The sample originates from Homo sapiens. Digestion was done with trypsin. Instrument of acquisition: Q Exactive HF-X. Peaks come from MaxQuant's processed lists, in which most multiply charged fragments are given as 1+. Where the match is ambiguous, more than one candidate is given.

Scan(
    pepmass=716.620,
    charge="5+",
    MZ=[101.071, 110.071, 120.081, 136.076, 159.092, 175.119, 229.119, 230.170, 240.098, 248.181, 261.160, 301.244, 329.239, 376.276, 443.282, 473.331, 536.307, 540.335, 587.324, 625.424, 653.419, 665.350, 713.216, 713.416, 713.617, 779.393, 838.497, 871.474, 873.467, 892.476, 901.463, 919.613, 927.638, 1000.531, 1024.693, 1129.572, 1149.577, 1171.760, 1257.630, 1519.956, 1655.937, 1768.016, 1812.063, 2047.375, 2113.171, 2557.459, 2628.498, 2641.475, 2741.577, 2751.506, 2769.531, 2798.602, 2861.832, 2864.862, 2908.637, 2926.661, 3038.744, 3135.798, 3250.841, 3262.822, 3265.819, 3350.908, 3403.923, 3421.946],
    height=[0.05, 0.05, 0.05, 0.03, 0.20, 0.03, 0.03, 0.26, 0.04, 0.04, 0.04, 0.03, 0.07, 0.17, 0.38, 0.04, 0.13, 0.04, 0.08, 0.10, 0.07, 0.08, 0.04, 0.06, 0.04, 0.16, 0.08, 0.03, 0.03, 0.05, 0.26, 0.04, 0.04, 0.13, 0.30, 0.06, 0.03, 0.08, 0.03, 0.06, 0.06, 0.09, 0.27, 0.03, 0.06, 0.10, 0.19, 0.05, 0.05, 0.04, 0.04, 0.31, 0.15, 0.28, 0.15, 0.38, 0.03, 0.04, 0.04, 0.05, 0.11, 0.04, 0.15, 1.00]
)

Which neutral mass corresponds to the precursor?
3578.064 Da; that is (m/z − 1.00728) times 5.

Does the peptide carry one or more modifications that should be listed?
Yes, it carries a TMT 6/10/11-plex tag on the N-terminus, a TMT 6/10/11-plex tag on K10, a TMT 6/10/11-plex tag on K15, a TMT 6/10/11-plex tag on K19 and a TMT 6/10/11-plex tag on K20.

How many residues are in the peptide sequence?
Peptide length = 20 residues.

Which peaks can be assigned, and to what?
imm Q at 101.071, imm Y at 136.076, imm W at 159.092, tag ion at 230.170, a1 at 301.244, b1 at 329.239, y1 at 376.276, b2 at 443.282, b3 at 540.335, a4 at 625.424, b4 at 653.419, precursor-NH3⁵⁺ at 713.216, precursor-NH3⁵⁺ M+1 at 713.416, precursor-NH3⁵⁺ M+2 at 713.617, b6 at 838.497, y3 at 919.613, y6 at 1519.956, b12 at 1768.016, y8 at 1812.063, y10 at 2113.171, y12 at 2557.459, y13 at 2628.498, y14 at 2741.577, y15 at 2798.602, y16-H2O at 2908.637, y16 at 2926.661, y19 at 3250.841

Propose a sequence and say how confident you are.
1. [TMT6plex]-VNPIQGLASK[TMT6plex]WDYEK[TMT6plex]NEWK[TMT6plex]K[TMT6plex] (very strong)

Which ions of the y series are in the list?
y1, y3, y6, y8, y10, y12, y13, y14, y15, y16 and y19.

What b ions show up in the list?
b1, b2, b3, b4, b6 and b12.

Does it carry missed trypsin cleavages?
3 (after K10, K15 and K19).

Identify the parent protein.
Cytochrome c oxidase subunit 4 isoform 1, mitochondrial (COX4I1, P13073), residues 150 to 169.